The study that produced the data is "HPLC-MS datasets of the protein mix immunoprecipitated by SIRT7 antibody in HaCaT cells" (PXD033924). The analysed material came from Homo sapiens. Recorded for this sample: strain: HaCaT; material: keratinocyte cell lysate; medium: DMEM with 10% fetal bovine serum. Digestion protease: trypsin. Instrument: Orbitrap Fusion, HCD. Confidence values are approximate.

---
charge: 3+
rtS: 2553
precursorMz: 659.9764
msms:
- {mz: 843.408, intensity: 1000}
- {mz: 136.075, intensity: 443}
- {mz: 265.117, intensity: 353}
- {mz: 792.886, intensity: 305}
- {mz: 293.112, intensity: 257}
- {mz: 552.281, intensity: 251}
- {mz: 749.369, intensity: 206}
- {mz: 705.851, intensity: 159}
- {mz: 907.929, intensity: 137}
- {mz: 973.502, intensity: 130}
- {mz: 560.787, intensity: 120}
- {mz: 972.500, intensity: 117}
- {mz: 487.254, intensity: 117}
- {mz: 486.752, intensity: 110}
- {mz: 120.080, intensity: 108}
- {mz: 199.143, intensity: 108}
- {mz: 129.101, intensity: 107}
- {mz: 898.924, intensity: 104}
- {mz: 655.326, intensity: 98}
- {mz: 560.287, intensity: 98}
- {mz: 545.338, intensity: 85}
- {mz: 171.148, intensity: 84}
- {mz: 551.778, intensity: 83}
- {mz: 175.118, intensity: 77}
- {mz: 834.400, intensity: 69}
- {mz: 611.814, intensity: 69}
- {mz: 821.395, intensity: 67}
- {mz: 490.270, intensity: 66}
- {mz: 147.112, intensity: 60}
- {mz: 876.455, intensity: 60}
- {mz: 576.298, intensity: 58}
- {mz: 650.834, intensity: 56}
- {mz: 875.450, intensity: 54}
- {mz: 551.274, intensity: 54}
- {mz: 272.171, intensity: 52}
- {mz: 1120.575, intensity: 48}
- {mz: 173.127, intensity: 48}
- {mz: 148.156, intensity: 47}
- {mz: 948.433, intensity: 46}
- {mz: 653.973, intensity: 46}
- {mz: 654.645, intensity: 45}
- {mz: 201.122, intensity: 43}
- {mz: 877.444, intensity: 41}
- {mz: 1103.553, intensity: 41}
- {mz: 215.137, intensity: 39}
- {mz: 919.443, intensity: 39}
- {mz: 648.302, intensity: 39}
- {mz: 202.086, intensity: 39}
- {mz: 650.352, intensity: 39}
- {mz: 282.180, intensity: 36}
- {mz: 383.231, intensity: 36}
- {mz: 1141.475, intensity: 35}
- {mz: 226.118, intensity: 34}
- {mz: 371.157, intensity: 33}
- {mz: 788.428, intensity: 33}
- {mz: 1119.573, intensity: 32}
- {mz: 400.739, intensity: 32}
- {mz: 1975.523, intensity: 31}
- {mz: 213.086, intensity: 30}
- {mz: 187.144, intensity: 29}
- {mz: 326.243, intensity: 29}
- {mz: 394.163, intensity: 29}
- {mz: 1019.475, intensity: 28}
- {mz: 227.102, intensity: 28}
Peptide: YETSSTSAGDRYDSLLGR - 0.99
Modified residues: none; Elemental formula: C82H128N24O33; Calculated mass: 1976.9076 Da; Precursor error: -0.1 ppm; Cleavages seen: 11 of 17; Source protein: Protein phosphatase 1 regulatory subunit 12A (PPP1R12A, O14974); Protein positions: 890-907; Taxon: Homo sapiens; Precursor neutral mass: 1976.907 Da
Fragment matches: 175.118: y1, 545.338: y5, 490.270: y8++, 576.298: y10++, 611.814: y11++, 655.326: y12++, 705.851: y13++, 749.369: y14++, 792.886: y15++, 843.408: y16++, 907.929: y17++, 293.112: b2, 394.163: b3, 834.400: y16-H2O++, 898.924: y17-H2O++, 265.117: a2, 653.973: precursor-H2O+++, 173.127: internal-SL-CO, 201.122: internal-SL, 136.075: Y immonium